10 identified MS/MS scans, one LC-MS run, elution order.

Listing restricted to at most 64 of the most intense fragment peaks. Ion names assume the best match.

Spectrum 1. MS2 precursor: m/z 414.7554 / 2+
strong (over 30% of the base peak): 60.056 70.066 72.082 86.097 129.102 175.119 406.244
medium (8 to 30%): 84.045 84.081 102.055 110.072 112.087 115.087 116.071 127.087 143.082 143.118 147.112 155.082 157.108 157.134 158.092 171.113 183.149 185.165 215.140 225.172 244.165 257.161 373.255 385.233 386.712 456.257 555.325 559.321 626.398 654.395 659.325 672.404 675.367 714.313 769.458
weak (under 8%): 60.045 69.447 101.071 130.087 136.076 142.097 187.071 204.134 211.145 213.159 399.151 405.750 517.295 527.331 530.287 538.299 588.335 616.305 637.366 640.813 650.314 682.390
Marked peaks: 72.08: V immonium, 84.05: E-H2O immonium, 86.10: L/I immonium, 102.06: E immonium, 112.09: R-NH3 immonium, 143.12: int(IG-CO), 157.11: y1-H2O, 158.09: y1-NH3, 171.11: int(IG), 175.12: y1, 187.07: int(GE), 257.16: y2-NH3, 373.26: y3, 405.75: parent-H2O(2+), 406.24: parent-NH3(2+), 456.26: b4, 527.33: a5, 538.30: b5-NH3, 555.33: b5, 559.32: y5, 626.40: a6, 637.37: b6-NH3, 654.40: b6, 672.40: y6
Assignment: RIGEVVR, probability 98%

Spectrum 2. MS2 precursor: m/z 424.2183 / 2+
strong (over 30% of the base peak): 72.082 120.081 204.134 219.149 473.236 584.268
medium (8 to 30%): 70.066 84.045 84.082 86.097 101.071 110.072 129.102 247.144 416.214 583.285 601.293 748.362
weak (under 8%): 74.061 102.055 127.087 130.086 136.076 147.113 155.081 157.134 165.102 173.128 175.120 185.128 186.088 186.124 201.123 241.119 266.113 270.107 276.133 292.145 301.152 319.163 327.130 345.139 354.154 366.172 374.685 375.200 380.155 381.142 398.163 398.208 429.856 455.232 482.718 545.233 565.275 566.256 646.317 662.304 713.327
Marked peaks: 70.07: P immonium, 72.08: V immonium, 84.05: Q-NH3 immonium, 84.08: K-NH3 immonium, 101.07: Q immonium, 120.08: F immonium, 127.09: int(GP-CO), 129.10: y1-H2O, 130.09: y1-NH3, 147.11: y1, 155.08: int(GP), 186.09: int(QG), 186.12: y2-H2O, 204.13: y2, 219.15: a2, 247.14: b2, 270.11: int(GPD), 276.13: int(FQ), 292.15: y6-H2O(2+), 301.15: y6(2+), 319.16: y3, 327.13: int(GPDG), 366.17: y7-NH3(2+), 374.69: y7(2+), 375.20: b3, 398.21: y4-H2O, 416.21: y4, 473.24: y5, 583.29: y6-H2O, 584.27: y6-NH3, 601.29: y6, 748.36: y7
Assignment: VFQGPDGK, probability 99%

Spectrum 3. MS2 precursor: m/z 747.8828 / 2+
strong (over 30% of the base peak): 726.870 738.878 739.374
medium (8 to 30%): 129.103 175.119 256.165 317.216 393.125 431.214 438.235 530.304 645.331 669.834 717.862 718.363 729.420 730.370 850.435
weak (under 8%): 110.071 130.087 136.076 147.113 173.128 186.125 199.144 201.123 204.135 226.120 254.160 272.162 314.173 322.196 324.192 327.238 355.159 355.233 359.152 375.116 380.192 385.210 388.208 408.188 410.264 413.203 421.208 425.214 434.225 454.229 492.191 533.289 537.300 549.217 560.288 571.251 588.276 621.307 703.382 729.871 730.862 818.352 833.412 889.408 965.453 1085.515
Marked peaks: 175.12: y1, 254.16: b2, 410.26: b3, 530.30: y6, 588.28: b11-NH3(2+), 621.31: y12(2+), 645.33: y7, 669.83: y13(2+), 738.88: parent-H2O(2+), 739.37: parent-NH3(2+), 833.41: b7-NH3, 850.44: b7, 965.45: b8, 1085.52: y11
Assignment: RPRPPMDDVAGGAR, probability 90%

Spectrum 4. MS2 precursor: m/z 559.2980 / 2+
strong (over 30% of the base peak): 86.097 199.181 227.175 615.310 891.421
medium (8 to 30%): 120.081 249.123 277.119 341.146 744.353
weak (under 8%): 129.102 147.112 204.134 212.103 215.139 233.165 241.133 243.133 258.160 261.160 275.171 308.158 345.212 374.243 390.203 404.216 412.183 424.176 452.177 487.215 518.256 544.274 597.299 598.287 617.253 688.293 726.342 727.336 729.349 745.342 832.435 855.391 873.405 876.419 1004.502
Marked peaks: 86.10: L/I immonium, 120.08: F immonium, 129.10: y1-H2O, 147.11: y1, 199.18: a2, 204.13: y2, 212.10: int(PN), 227.18: b2, 233.17: int(IF-CO), 249.12: int(FE-CO), 261.16: int(IF), 275.17: y3, 277.12: int(FE), 308.16: y6(2+), 341.15: int(EPN), 374.24: b3, 390.20: int(IFE), 404.22: y4, 412.18: int(PNEA), 518.26: y5, 597.30: y6-H2O, 598.29: y6-NH3, 615.31: y6, 726.34: y7-H2O, 744.35: y7, 873.41: y8-H2O, 891.42: y8, 1004.50: y9
Assignment: IIFEPNEAGK, probability 99%

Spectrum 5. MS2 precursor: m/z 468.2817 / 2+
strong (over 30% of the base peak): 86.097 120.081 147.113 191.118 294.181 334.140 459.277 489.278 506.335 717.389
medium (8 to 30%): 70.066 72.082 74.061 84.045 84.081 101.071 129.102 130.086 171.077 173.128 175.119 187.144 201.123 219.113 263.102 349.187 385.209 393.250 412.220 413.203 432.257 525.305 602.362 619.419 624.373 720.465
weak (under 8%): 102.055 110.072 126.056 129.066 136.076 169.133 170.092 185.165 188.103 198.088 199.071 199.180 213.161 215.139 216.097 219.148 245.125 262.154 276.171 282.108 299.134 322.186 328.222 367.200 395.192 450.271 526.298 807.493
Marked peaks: 72.08: V immonium, 74.06: T immonium, 84.05: Q-NH3 immonium, 84.08: K-NH3 immonium, 86.10: L/I immonium, 101.07: a1, 120.08: F immonium, 129.10: y1-H2O, 130.09: y1-NH3, 147.11: y1, 185.17: int(IV-CO), 187.14: int(TI-CO), 188.10: a2, 198.09: b2-H2O, 199.07: b2-NH3, 213.16: int(IV), 215.14: int(TI), 216.10: b2, 276.17: y2-H2O, 294.18: y2, 299.13: b3-H2O, 328.22: int(TII), 393.25: y3, 412.22: b4-H2O, 413.20: b4-NH3, 459.28: parent-H2O(2+), 506.34: y4, 525.31: b5-H2O, 619.42: y5, 624.37: b6-H2O, 720.47: y6, 807.49: y7
Assignment: QSTIIVFK, probability 99%

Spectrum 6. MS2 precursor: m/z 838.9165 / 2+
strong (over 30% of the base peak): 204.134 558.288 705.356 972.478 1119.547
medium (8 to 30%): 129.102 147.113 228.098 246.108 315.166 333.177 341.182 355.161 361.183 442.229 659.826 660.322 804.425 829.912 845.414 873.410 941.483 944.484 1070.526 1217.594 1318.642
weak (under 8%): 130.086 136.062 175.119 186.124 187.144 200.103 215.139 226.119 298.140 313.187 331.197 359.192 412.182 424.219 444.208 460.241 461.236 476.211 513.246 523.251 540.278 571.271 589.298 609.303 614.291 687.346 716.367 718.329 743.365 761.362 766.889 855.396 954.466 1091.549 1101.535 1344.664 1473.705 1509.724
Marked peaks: 129.10: y1-H2O, 130.09: y1-NH3, 147.11: y1, 186.12: y2-H2O, 187.14: int(TL-CO), 204.13: y2, 215.14: int(TL), 226.12: int(PQ), 228.10: b3-H2O, 246.11: b3, 315.17: y3-H2O, 331.20: a4, 333.18: y3, 341.18: b4-H2O, 355.16: int(PQE), 359.19: b4, 412.18: int(PQEG), 442.23: b5-H2O, 444.21: y4-NH3, 460.24: b5, 461.24: y4, 513.25: int(FEHV), 540.28: y5-H2O, 558.29: y5, 589.30: b6-H2O, 609.30: y10(2+), 659.83: y11(2+), 660.32: y11(2+) iso1, 687.35: y6-H2O, 705.36: y6, 716.37: y12(2+), 766.89: y13(2+), 804.43: y7, 829.91: parent-H2O(2+), 845.41: a8, 855.40: b8-H2O, 873.41: b8, 941.48: y8, 944.48: a9, 954.47: b9-H2O, 972.48: b9, 1070.53: y9, 1091.55: a10, 1101.54: b10-H2O, 1119.55: b10, 1217.59: y10, 1318.64: y11, 1344.66: b12, 1473.71: b13
Assignment: SGTLTFEHVFPQEGK, probability 99%

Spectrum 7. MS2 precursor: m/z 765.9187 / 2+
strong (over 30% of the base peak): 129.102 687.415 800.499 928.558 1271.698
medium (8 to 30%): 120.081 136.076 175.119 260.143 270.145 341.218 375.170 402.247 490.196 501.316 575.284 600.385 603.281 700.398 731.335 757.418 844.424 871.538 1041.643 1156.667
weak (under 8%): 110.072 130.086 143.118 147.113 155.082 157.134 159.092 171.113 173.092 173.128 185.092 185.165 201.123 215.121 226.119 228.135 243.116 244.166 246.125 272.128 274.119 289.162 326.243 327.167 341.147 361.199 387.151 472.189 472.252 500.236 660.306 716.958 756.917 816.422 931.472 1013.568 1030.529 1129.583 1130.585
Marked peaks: 143.12: int(LG-CO), 171.11: int(LG), 173.13: int(LS-CO), 175.12: y1, 201.12: int(LS), 228.14: int(LN), 243.12: b2-NH3, 260.14: b2, 289.16: y2, 375.17: b3, 402.25: y3, 472.19: b4-H2O, 490.20: b4, 501.32: y4, 575.28: a5, 600.39: y5, 603.28: b5, 660.31: b6, 687.42: y6, 700.40: y13(2+), 731.34: b7, 756.92: parent-H2O(2+), 757.42: parent-H2O(2+) iso1, 800.50: y7, 844.42: b8, 871.54: y8, 928.56: y9, 1030.53: b10, 1041.64: y10, 1129.58: b11, 1130.59: b11 iso1, 1156.67: y11, 1271.70: y12
Assignment: MKDDLGALSVVLNR, probability 99%

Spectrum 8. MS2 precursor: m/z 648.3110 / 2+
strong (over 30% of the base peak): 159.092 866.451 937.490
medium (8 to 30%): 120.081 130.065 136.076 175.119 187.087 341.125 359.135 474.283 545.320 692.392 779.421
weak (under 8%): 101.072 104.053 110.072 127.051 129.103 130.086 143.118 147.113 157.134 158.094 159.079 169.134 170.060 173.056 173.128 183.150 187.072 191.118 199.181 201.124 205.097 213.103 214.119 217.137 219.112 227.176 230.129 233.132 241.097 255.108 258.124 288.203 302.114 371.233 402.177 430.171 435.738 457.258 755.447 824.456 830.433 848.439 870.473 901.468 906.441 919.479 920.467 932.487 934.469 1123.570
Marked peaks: 120.08: F immonium, 158.09: y1-NH3, 159.09: W immonium, 173.06: b2, 175.12: y1, 191.12: int(FA-CO), 219.11: int(FA), 230.13: int(WA-CO), 258.12: int(WA), 288.20: y2, 302.11: int(DW), 341.13: b3-H2O, 359.14: b3, 402.18: a4, 430.17: b4, 457.26: y3-NH3, 474.28: y3, 545.32: y4, 692.39: y5, 779.42: y6, 848.44: y7-H2O, 866.45: y7, 919.48: y8-H2O, 920.47: y8-NH3, 937.49: y8, 1123.57: y9
Assignment: GDWASSFAWLR, probability 99%

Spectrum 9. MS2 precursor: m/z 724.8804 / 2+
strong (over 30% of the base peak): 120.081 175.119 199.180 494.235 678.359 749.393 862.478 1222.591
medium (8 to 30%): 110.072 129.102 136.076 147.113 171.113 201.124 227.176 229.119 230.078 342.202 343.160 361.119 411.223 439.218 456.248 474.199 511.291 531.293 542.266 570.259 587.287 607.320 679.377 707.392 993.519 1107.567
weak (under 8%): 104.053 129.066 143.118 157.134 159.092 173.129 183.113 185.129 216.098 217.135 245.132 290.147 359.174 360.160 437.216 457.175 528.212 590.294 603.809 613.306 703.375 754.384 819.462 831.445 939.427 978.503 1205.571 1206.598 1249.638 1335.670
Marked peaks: 104.05: M immonium, 120.08: F immonium, 143.12: int(IG-CO), 157.13: int(LA-CO), 171.11: int(IG), 175.12: y1, 185.13: int(LA), 199.18: a2, 201.12: int(LD-CO), 217.14: int(ML-CO), 227.18: b2, 229.12: int(LD), 230.08: int(DN), 245.13: int(ML), 290.15: y2, 342.20: b3, 343.16: int(LDN), 359.17: int(NML), 361.12: int(DNM), 437.22: y3, 439.22: b4-NH3, 456.25: b4, 474.20: int(LDNM), 494.24: y4, 570.26: b5-NH3, 587.29: b5, 590.29: y5-NH3, 607.32: y5, 678.36: y6, 749.39: y7, 754.38: b7-NH3, 862.48: y8, 993.52: y9, 1107.57: y10, 1205.57: y11-NH3, 1222.59: y11, 1335.67: y12
Assignment: LLDNMLAAIGFDR, probability 99%

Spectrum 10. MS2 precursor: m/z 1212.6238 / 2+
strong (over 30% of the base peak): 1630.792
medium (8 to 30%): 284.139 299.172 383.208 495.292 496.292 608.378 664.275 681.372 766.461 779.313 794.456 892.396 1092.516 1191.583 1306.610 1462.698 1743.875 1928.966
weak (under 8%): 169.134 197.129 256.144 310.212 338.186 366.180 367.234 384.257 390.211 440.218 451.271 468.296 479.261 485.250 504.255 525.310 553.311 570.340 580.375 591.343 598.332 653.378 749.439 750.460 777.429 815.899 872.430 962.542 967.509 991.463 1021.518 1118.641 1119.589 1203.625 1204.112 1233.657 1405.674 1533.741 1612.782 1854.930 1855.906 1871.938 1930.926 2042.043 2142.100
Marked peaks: 169.13: int(PV-CO), 197.13: int(PV), 256.14: a2, 284.14: b2, 299.17: int(IGQ), 310.21: int(PVI), 367.23: int(PVIG), 383.21: b3, 390.21: y3, 468.30: a4, 495.29: int(PVIGQ), 496.29: b4, 504.26: y5, 553.31: b5, 608.38: int(PVIGQL), 653.38: a6, 681.37: b6, 766.46: a7, 777.43: b7-NH3, 779.31: y7, 794.46: b7, 815.90: y16(2+), 872.43: y17(2+), 892.40: y8, 962.54: b9, 991.46: y9, 1021.52: y20(2+), 1092.52: y10, 1118.64: b11, 1119.59: y22(2+), 1191.58: y11, 1203.63: parent-H2O(2+), 1204.11: parent-NH3(2+), 1233.66: b12, 1306.61: y12, 1405.67: y13, 1462.70: y14, 1533.74: y15, 1612.78: y16-H2O, 1630.79: y16, 1743.88: y17, 1854.93: y18-NH3, 1871.94: y18, 1928.97: y19, 2042.04: y20
Assignment: WPVIGQLPAGVDVTVLDC[Carbamidomethyl]GGGWK, probability 99%

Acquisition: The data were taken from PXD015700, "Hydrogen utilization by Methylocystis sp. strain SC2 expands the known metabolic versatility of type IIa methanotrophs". The sample was prepared from Methylocystis hydrogenophila. The sample: strain: SC2; material: cells. Peptides were generated by digestion with trypsin. The mass spectrometer was Q Exactive.